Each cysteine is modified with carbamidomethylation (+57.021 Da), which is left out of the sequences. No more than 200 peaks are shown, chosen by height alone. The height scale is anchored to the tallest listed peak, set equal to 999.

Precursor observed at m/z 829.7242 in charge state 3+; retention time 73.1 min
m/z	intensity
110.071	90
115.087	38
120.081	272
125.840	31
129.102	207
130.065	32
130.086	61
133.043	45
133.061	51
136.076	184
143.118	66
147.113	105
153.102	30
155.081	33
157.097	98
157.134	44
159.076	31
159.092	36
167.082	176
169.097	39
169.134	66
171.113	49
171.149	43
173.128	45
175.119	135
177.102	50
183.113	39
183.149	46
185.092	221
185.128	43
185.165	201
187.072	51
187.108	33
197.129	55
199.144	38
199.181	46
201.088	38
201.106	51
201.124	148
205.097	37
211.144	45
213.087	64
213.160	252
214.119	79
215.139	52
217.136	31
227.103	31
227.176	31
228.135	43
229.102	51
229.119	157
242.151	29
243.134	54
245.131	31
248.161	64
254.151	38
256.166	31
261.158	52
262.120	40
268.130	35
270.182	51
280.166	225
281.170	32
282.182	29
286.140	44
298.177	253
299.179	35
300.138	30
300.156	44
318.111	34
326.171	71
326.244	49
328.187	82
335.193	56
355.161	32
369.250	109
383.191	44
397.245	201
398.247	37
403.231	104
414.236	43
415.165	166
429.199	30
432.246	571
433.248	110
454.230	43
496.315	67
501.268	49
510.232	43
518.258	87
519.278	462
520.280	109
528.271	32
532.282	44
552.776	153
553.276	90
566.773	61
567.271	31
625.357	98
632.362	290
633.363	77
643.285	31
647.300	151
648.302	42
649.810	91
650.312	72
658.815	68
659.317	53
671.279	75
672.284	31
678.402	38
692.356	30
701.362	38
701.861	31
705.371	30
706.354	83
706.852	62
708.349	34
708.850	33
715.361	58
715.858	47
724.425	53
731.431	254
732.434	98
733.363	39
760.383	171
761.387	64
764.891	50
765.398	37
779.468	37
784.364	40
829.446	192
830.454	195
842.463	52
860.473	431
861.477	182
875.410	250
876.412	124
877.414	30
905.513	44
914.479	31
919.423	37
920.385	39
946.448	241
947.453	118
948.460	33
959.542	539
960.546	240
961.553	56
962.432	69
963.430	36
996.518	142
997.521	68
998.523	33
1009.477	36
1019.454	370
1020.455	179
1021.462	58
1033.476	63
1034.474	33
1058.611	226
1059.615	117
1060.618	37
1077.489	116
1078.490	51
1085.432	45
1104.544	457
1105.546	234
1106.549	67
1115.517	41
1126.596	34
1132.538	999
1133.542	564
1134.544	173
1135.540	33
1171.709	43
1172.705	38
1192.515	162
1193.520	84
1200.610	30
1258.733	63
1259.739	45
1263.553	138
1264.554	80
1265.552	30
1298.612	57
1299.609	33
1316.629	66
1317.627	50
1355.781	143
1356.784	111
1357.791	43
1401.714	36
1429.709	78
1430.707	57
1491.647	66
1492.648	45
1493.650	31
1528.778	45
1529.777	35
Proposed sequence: VILPDLGAGCPMADMADIEDVER, 0.99
Modifications: only the fixed ones
Monoisotopic mass: 2486.1491 Da
Mass error: +0.7 ppm
Bonds covered: 14 of 22
Residues the ladder does not order: V1-I2, P4-A8, G9-C10, P11-M12, V21-E22
Annotation: 175.119 -> y1; 403.231 -> y3; 518.258 -> y4; 647.300 -> y5; 760.383 -> y6; 875.410 -> y7; 946.448 -> y8; 1077.489 -> y9; 1192.515 -> y10; 1263.553 -> y11; 1491.647 -> y13; 213.160 -> b2; 326.244 -> b3; 779.468 -> b8; 996.518 -> b10; 185.165 -> a2; 133.043 -> imm. C(cam); 648.302 -> y5+i; 761.387 -> y6+i; 876.412 -> y7+i; 877.414 -> y7+2i; 947.453 -> y8+i; 948.460 -> y8+2i; 997.521 -> b10+i; 998.523 -> b10+2i; 1078.490 -> y9+i; 1193.520 -> y10+i; 1264.554 -> y11+i; 1265.552 -> y11+2i; 1492.648 -> y13+i; 1493.650 -> y13+2i
Apparently also in the isolation window: VNADNRYEGIPSLVVEVLSPSTK [z=3] - 147.113 -> y1; 214.119 -> b2; 248.161 -> y2; 335.193 -> y3; 432.246 -> y4; 519.278 -> y5; 632.362 -> y6; 731.431 -> y7; 860.473 -> y8; 959.542 -> y9; 962.432 -> b8; 1019.454 -> b9; 1058.611 -> y10; 1132.538 -> b10; 1258.733 -> y12; 1316.629 -> b12; 1355.781 -> y13; 1429.709 -> b13; 1528.778 -> b14

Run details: For digestion, trypsin was used. The instrument was Orbitrap Exploris 480, and the fragmentation method was HCD.